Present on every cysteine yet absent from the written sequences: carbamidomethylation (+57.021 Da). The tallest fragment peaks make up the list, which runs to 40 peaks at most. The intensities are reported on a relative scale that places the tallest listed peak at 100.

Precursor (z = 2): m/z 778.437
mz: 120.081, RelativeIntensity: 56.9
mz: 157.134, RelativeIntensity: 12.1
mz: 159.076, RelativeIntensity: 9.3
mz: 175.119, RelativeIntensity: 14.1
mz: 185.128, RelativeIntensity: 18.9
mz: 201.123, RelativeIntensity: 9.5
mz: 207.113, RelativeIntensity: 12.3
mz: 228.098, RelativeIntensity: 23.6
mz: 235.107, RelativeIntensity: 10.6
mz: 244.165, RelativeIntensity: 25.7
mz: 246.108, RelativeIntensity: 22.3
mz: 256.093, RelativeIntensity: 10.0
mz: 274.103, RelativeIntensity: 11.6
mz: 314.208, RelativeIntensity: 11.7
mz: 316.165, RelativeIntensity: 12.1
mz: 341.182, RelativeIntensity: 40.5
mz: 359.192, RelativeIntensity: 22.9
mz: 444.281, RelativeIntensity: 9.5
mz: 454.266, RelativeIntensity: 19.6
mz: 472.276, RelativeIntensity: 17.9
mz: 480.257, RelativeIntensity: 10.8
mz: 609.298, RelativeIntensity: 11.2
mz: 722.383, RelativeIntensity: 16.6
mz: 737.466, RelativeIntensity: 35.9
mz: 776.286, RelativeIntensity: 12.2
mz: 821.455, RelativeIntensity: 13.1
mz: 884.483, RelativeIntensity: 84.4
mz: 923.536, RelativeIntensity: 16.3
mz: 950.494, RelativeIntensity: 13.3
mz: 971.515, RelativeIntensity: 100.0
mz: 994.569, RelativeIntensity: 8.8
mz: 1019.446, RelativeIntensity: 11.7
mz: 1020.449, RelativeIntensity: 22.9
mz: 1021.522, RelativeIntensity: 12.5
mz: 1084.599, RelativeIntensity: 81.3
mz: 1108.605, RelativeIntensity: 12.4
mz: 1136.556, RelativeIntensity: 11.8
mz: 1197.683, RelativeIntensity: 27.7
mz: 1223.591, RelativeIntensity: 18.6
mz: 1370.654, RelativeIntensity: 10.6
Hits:
1) SASLLLSPELVEAAR - 99%
Formula: C68H118N18O23 | Calculated mass: 1554.8617 Da | Matched intensity: 55% | Backbone bonds with an ion: 7 of 14 | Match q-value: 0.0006 | Protein match: Lysine--tRNA ligase (lysS, A0A3G8M6K4) | Measured neutral mass: 1554.859 Da | Order taken from the database: S1-A2, P8-A14
Assigned peaks:
- 175.119: y1
- 884.483: y8
- 971.515: y9
- 1084.599: y10
- 1197.683: y11
- 159.076: b2
- 246.108: b3
- 359.192: b4
- 472.276: b5
- 228.098: b3-H2O
- 341.182: b4-H2O
- 454.266: b5-H2O
- 444.281: a5
- 201.123: int SL
- 314.208: int SLL
Probably co-isolated: VAFTDAEVIEGFTR (2+), giving y4 480.257, y5 609.298, y6 722.383, y7 821.455, y8 950.494, y10 1136.556

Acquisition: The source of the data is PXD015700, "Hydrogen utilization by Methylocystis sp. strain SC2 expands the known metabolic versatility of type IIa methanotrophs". The material is from Methylocystis hydrogenophila. Sample details: strain: SC2; material: cells. For digestion, trypsin was used. The mass spectrometer used for acquisition was Q Exactive.